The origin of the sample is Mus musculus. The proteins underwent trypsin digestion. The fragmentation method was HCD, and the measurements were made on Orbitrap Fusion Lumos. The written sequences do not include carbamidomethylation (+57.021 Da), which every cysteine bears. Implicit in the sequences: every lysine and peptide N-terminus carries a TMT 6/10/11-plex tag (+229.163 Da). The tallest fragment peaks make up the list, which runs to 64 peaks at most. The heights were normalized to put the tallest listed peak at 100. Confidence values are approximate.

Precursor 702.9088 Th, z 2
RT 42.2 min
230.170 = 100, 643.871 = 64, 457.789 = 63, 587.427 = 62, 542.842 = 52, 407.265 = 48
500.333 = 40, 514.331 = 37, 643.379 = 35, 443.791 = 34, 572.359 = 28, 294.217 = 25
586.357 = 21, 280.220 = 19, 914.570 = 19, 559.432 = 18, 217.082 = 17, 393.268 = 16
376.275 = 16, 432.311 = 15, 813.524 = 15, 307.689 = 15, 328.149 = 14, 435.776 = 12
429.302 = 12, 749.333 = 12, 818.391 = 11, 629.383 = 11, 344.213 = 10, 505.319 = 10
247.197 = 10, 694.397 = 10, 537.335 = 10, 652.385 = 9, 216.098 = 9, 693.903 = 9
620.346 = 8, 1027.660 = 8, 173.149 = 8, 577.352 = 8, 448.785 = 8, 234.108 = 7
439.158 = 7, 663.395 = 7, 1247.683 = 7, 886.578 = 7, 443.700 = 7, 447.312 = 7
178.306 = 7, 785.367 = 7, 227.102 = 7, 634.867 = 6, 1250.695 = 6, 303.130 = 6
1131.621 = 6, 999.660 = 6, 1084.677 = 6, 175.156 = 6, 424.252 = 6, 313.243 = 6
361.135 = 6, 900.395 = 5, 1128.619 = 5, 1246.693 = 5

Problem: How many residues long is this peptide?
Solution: Number of residues: 9.

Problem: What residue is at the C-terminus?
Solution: Threonine, T.

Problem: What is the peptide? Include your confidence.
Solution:
1. KPETLGSNT - 0.99

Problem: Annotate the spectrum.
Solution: 234.108 y2 +NT, 818.391 y8, 587.427 b1 +K, 813.524 b3 +PE, 914.570 b4 +T, 457.789 b4++, 1027.660 b5 +L, 514.331 b5++, 1084.677 b6 +G, 542.842 b6++, 586.357 b7++ +S, 643.379 b8++ +N, 216.098 y2-H2O, 217.082 y2-NH3, 303.130 y3-H2O, 361.135 y4-NH3, 448.785 b4-H2O++, 577.352 b7-H2O++, 634.867 b8-NH3++, 559.432 a1, 886.578 a4, 999.660 a5, 693.903 precursor-H2O++, 694.397 precursor-NH3++, 227.102 PE internal, 328.149 PET internal, 230.170 intact tag

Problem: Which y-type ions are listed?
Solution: y2 and y8.

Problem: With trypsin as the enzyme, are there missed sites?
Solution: None present.

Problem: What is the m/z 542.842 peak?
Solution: The identity of the m/z 542.842 peak is b6++: the first 6 residues (KPETLG), charge 2+.